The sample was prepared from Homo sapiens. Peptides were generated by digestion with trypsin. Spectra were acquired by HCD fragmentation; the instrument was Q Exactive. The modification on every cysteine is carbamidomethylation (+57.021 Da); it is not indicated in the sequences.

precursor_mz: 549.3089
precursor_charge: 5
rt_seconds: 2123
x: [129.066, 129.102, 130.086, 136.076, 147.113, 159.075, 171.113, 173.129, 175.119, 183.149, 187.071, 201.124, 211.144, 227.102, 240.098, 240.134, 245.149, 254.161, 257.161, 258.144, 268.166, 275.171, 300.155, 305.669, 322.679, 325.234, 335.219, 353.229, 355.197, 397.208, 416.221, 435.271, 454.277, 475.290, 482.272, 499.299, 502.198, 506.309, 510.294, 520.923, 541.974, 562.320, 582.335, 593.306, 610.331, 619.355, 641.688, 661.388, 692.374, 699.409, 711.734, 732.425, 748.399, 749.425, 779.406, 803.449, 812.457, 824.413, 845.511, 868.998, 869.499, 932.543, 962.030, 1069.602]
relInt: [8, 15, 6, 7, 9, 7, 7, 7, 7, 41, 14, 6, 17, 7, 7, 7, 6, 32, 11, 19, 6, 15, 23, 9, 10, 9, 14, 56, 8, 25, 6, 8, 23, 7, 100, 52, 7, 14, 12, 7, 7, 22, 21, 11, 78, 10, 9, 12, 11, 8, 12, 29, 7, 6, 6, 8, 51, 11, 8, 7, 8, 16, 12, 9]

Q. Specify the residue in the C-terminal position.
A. Lysine, symbol K.

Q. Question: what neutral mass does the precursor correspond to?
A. It is 2741.508 Da, since (m/z − 1.00728) × 5 gives that value.

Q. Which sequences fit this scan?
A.
  RPVEQPLGEIPEKSLHSIAVSSIQK (confident)

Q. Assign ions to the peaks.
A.
y1-H2O	129.102
y1-NH3	130.086
y1	147.113
GE-CO internal	159.075
LG internal	171.113
SL-CO internal	173.129
PL-CO internal	183.149
GE internal	187.071
SL internal	201.124
PL internal	211.144
PE internal	227.102
b2	254.161
y2-H2O	257.161
y2-NH3	258.144
PLG internal	268.166
y2	275.171
LGE internal	300.155
b5²⁺	305.669
a3	325.234
b3-H2O	335.219
b3	353.229
PEK internal	355.197
PLGE internal	397.208
a4	454.277
y4	475.290
b4	482.272
PLGEI internal	510.294
y15³⁺	541.974
y5	562.320
a5	582.335
b5-NH3	593.306
b5	610.331
y18³⁺	641.688
y6	661.388
PEKSLH internal	692.374
y13²⁺	699.409
y20³⁺	711.734
y7	732.425
y15²⁺	812.457
y8	845.511
y16²⁺	868.998
y16²⁺ isotope	869.499
y9	932.543
y18²⁺	962.030
y10	1069.602

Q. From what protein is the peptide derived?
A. Gap junction alpha-8 protein (GJA8, P48165), residues 238 to 262.